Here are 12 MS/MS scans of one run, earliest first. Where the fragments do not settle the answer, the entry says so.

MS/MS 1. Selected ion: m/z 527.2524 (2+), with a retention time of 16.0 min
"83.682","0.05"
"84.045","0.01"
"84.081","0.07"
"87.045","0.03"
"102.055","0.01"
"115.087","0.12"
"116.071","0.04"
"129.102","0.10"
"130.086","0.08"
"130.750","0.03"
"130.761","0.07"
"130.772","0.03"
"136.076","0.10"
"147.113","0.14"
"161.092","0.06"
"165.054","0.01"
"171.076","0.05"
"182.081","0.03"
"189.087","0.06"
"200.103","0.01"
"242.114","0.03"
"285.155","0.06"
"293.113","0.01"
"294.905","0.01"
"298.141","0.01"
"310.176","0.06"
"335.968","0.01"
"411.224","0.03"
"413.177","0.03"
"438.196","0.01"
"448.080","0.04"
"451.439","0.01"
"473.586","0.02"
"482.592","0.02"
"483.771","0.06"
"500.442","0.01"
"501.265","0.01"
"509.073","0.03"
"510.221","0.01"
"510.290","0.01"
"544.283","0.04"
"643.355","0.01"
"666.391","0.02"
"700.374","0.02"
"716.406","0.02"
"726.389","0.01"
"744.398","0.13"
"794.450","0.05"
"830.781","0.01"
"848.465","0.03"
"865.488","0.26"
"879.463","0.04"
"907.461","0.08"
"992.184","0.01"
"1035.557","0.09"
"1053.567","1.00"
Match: unassigned
Neutral mass: 1052.490 Da
Some peaks fit a peptide that may have been co-isolated: STAQRVTYK, charge 2, m/z 527.29; its peaks: y1 147.11, b2 189.09, y2 310.18, y3 411.22, y4 510.29, b5 544.28, b6 643.36, y5 666.39, b7 744.40, y6 794.45, y7 865.49, b8 907.46

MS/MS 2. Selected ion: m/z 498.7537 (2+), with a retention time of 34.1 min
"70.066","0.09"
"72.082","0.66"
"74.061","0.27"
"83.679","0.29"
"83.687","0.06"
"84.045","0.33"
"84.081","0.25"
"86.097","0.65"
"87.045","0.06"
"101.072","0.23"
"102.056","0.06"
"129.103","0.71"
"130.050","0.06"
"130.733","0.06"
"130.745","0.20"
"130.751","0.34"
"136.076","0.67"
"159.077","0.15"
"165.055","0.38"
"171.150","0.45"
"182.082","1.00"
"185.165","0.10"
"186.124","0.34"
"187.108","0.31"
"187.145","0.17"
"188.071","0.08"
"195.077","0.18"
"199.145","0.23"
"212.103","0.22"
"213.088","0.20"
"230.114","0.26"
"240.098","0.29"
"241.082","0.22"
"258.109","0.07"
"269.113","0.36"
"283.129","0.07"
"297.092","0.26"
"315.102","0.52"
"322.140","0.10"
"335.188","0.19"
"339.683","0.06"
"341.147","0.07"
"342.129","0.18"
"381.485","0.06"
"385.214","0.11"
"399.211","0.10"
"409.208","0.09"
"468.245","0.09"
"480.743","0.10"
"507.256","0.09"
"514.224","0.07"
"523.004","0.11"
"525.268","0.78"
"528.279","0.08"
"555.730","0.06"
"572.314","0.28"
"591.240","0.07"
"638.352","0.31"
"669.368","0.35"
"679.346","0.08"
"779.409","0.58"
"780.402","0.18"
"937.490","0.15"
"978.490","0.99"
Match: QETLGKGTY - 0.99
Share of listed intensity explained: 38%
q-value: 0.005
Neutral mass: 995.493 Da
Order taken from the database: Q1-E2, K6-G7
Fragment assignments:
y1: 182.08
y2: 283.13
y4: 468.25
y5: 525.27
y6: 638.35
b2: 258.11
y3-18: 322.14
y5-18: 507.26
b2-18: 240.10
b2-17: 241.08
b3-18: 341.15
b3-17: 342.13
b8-18^2+: 399.21
a1: 101.07
a2: 230.11
immonium T: 74.06
immonium E-18: 84.05
immonium K-17: 84.08
immonium L/I: 86.10
immonium E: 102.06
immonium Y: 136.08

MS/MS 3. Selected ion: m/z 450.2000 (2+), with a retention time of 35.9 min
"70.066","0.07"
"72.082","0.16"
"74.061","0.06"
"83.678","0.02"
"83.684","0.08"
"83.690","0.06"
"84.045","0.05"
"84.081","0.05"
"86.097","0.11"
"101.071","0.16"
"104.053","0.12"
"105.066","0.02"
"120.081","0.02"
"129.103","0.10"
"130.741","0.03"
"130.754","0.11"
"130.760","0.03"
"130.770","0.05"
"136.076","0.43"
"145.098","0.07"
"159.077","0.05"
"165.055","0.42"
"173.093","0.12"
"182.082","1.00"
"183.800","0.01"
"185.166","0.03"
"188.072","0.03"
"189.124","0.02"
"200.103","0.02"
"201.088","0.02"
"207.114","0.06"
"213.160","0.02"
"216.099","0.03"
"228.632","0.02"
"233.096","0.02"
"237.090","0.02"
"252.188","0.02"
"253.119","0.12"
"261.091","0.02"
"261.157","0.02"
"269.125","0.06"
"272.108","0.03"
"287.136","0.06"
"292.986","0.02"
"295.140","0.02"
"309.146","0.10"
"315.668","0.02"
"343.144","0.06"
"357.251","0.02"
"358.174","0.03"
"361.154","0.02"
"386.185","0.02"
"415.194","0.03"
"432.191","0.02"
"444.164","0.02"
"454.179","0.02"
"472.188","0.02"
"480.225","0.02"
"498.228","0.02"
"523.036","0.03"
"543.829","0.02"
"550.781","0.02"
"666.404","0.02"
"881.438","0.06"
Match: ASQAGMTAY - 0.95
Share of listed intensity explained: 53%
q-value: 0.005
Neutral mass: 898.385 Da
Order taken from the database: A1-S2, M6-T7
Fragment assignments:
y1: 182.08
y2: 253.12
b2: 159.08
b3: 287.14
b4: 358.17
b5: 415.19
b3-18: 269.13
int TA-28: 145.10
int TA: 173.09
int QA: 200.10
int SQ: 216.10
int MT: 233.10
int AGMT: 361.15
immonium T: 74.06
immonium Q-17: 84.05
immonium Q: 101.07
immonium M: 104.05
immonium Y: 136.08

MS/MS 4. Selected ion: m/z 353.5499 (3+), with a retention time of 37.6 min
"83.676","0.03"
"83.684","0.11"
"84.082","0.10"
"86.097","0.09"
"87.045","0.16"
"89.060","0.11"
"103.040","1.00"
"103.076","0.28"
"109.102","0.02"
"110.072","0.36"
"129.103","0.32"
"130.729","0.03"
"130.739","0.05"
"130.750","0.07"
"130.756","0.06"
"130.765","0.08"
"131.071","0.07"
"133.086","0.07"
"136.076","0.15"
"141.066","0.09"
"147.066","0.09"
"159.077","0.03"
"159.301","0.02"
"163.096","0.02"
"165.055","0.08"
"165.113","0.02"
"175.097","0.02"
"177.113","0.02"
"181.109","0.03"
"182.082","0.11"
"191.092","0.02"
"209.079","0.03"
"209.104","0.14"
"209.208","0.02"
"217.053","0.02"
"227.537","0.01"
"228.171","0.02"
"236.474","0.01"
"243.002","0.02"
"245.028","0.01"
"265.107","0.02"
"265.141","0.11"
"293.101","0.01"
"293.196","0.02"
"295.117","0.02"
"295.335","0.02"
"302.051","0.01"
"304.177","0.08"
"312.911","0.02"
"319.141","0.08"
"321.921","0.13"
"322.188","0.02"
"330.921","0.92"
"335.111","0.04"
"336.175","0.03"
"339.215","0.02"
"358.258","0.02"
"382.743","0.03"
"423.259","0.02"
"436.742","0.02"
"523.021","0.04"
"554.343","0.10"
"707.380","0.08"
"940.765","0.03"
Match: HAIKSVKIY - 0.85
Share of listed intensity explained: 20%
Neutral mass: 1057.628 Da
Order taken from the database: H1-A2, K4-V6
Fragment assignments:
y1: 182.08
y3: 423.26
b2: 209.10
b3: 322.19
b7^2+: 382.74
b2-18: 191.09
b3-18: 304.18
a2: 181.11
immonium K-17: 84.08
immonium L/I: 86.10
immonium H: 110.07
immonium Y: 136.08

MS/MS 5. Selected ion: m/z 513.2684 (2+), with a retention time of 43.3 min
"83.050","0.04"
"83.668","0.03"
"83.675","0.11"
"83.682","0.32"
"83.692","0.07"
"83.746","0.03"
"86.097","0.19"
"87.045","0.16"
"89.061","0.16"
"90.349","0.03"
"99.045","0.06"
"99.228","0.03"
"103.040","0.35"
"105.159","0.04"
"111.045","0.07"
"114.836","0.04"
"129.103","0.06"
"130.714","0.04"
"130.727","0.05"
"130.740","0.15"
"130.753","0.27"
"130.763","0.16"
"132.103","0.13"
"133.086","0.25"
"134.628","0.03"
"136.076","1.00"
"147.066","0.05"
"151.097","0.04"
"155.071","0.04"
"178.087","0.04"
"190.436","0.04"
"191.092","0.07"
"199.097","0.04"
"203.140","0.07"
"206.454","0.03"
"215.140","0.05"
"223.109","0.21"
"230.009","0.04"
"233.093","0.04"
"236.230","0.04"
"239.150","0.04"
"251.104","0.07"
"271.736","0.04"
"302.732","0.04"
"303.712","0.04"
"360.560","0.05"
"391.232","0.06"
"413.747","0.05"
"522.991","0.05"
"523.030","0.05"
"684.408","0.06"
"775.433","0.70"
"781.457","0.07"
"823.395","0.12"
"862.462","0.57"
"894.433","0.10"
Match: no reliable match
Neutral mass: 1024.522 Da

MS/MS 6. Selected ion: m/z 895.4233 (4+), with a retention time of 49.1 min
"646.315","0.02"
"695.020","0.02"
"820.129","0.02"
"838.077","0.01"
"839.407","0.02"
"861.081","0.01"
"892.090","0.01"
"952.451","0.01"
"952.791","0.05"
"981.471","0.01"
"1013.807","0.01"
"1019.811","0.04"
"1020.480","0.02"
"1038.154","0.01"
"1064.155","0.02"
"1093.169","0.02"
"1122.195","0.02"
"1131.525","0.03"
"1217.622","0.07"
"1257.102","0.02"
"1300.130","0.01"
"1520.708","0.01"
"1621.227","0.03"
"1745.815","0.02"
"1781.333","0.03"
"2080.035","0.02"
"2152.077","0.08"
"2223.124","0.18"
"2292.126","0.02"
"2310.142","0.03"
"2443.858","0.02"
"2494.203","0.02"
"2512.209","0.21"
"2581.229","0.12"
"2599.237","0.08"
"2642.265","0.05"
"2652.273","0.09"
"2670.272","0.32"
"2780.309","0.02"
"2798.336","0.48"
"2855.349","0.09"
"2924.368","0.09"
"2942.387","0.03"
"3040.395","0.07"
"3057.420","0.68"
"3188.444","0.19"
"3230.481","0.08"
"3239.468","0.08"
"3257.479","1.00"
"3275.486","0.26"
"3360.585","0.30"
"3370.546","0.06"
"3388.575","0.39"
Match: unknown
Neutral mass: 3577.664 Da

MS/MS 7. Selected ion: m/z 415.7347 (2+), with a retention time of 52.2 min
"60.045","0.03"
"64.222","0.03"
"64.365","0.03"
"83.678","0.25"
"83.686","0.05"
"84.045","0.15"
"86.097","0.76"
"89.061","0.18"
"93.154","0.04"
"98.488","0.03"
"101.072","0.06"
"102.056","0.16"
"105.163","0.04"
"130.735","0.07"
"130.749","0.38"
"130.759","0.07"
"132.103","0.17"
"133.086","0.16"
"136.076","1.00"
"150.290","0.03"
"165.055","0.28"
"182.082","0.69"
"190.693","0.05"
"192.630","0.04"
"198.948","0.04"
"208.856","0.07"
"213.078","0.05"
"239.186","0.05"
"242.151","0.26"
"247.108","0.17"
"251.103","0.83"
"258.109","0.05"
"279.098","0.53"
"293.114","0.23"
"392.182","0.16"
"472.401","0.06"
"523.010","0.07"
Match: no peptide assigned
Neutral mass: 829.455 Da

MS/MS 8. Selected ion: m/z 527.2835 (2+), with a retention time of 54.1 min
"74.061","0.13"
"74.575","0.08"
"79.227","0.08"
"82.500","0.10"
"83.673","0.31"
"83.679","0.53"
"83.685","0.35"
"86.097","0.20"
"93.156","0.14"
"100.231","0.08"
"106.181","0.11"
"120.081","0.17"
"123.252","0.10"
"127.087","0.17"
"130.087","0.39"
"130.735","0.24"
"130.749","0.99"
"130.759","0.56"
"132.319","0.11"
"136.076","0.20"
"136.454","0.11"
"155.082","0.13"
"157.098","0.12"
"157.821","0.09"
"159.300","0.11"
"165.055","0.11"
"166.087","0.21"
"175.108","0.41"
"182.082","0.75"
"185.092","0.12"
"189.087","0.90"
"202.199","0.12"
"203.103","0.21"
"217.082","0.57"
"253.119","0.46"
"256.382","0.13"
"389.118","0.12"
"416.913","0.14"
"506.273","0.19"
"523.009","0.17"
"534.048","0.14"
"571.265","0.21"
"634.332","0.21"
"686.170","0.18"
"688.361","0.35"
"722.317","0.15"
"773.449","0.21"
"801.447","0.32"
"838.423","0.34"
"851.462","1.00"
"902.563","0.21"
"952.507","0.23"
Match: TTSERIIAY - 0.90
Share of listed intensity explained: 33%
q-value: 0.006
Neutral mass: 1052.552 Da
Order taken from the database: S3-I6
Fragment assignments:
y1: 182.08
y2: 253.12
y7: 851.46
y8: 952.51
b2: 203.10
b6: 688.36
b7: 801.45
b2-18: 185.09
a1: 74.06
a2: 175.11
a7: 773.45
immonium L/I: 86.10
immonium Y: 136.08

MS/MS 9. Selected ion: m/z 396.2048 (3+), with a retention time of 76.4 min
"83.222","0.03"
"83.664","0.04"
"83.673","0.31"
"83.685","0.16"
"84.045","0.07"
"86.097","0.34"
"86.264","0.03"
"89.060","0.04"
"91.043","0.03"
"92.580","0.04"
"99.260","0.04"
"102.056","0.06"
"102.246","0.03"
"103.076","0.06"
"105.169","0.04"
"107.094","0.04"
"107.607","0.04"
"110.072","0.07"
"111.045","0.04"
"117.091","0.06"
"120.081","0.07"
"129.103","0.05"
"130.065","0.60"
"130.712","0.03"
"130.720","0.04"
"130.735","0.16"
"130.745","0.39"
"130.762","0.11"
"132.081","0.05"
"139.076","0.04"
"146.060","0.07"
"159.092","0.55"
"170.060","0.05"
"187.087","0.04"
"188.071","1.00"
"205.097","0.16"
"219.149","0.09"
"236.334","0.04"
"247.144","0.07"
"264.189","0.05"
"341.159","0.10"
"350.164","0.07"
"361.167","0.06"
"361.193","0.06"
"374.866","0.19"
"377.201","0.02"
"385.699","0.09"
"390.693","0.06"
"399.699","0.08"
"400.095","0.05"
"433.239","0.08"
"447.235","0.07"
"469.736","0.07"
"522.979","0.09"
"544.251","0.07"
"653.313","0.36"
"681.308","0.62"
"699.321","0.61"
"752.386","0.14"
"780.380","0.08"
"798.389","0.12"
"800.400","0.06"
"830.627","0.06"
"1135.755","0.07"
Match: unassigned
Neutral mass: 1185.593 Da

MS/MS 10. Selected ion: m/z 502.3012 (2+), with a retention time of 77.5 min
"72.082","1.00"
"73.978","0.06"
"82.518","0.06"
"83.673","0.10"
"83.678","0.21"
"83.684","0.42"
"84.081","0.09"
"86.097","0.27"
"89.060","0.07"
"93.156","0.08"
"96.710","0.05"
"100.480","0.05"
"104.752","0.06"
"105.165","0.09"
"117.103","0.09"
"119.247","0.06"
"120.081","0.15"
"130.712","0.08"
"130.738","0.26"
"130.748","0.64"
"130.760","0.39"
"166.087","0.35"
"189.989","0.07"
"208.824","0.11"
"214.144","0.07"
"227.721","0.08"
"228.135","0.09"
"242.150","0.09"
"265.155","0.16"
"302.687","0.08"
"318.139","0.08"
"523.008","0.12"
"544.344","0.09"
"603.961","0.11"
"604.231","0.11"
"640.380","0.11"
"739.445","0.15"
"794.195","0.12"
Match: VQNKLGVVF - 0.75
Neutral mass: 1002.588 Da
Fragment assignments:
y1: 166.09
y2: 265.16
b2: 228.14
b6: 640.38
b7: 739.45
immonium V: 72.08
immonium K-17: 84.08
immonium L/I: 86.10
immonium F: 120.08

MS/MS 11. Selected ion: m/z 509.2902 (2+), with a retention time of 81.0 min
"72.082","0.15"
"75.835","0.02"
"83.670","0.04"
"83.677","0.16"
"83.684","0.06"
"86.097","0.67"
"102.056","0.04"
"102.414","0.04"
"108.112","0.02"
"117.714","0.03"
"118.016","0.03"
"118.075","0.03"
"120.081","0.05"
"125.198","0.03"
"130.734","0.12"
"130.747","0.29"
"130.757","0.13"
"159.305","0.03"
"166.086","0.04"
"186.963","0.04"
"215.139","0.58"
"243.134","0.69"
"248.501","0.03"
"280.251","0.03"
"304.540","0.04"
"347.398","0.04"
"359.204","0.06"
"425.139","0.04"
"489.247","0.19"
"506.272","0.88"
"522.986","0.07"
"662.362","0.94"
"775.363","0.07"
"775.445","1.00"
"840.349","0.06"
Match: not identified
Neutral mass: 1016.566 Da

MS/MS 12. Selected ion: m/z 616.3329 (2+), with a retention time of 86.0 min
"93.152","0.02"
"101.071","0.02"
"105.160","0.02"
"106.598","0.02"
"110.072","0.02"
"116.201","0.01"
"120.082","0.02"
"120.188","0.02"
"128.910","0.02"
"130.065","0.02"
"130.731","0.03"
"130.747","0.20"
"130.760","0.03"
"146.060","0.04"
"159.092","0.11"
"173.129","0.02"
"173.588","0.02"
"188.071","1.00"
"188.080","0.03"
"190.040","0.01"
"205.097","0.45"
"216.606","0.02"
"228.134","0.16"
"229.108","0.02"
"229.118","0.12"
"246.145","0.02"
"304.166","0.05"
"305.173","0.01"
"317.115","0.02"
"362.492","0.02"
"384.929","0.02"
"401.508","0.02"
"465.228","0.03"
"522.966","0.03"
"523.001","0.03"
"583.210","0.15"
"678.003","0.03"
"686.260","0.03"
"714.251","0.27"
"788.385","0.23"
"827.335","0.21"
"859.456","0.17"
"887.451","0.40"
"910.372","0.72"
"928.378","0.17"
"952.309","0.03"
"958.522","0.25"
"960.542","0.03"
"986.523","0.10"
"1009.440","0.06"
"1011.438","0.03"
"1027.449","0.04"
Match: no reliable match
Neutral mass: 1230.651 Da
Some peaks fit a peptide that may have been co-isolated: DSNEHMLTVW, charge 2, m/z 616.27; its peaks: y1 205.10, y2 304.17, b5 583.21, b6 714.25, b7 827.34, b8 928.38, b9 1027.45

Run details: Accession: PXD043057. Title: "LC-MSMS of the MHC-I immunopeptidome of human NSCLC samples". In terms of species, the sample is from Homo sapiens. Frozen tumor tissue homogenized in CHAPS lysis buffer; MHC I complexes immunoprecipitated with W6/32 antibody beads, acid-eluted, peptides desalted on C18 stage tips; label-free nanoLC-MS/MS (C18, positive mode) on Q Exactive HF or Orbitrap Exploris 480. The sample: material: lung tumor tissue; clinical group: non-small cell lung carcinoma; extract: MHC class I immunoprecipitation (W6/32), eluted peptides. No protease digestion was performed before the peptides were measured.